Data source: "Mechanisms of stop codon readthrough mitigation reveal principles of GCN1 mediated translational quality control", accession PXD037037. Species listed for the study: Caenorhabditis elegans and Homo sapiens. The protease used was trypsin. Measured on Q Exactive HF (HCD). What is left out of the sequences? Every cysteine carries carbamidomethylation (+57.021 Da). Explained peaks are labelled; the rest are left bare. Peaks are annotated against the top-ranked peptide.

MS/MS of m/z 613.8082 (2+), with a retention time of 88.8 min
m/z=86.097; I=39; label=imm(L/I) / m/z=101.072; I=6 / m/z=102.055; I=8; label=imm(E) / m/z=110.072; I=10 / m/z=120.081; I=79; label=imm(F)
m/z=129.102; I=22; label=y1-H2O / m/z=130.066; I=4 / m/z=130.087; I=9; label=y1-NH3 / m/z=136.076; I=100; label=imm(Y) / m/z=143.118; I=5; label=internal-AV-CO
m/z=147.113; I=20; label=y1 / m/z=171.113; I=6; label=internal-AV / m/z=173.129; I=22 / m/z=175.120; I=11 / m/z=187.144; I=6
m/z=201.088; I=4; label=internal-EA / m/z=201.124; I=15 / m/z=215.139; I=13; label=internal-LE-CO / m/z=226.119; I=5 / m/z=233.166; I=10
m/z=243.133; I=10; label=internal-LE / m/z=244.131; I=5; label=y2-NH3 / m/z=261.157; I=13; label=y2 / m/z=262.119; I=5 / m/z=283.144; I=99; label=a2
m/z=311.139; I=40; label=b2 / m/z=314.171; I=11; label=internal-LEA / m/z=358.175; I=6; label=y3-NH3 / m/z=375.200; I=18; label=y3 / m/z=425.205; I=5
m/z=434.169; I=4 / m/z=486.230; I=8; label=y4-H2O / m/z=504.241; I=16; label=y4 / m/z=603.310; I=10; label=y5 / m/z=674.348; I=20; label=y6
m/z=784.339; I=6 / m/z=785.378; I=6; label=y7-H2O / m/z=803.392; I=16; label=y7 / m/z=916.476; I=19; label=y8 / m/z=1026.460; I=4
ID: YFLEAVENNK
Reliability: 0.99
Modified residues: none; Molecular formula: C56H83N13O18; Error: +3.2 ppm; Share of listed intensity explained: 84%; Cleavages seen: 8 of 9; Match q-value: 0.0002; Order not shown by the fragments: Y1-F2